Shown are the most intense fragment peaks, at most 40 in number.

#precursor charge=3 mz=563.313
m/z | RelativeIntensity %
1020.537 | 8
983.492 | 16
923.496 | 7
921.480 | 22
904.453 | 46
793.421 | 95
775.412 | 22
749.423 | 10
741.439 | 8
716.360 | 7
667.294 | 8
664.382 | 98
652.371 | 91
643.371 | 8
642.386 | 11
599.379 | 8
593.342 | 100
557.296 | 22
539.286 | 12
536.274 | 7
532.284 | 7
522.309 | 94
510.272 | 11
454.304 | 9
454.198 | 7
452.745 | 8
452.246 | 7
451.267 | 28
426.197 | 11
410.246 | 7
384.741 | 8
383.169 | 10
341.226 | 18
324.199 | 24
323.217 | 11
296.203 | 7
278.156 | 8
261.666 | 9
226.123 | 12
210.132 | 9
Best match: QVLLSEPQEAAALYR, 99%
Mods: none
Monoisotopic mass: 1686.8941 Da
Intensity explained: 69%
Order not fixed by the main ion series: Q1-L4, S5-P7, L13-R15
Peak annotations: 426.197 is internal PQEA, 451.267 is y3, 454.304 is b4, 522.309 is y4, 593.342 is y5, 652.371 is b6-H2O, 664.382 is y6, 749.423 is b7-H2O, 775.412 is y7-H2O, 793.421 is y7, 904.453 is y8-NH3, 921.480 is y8

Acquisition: The digestion used trypsin.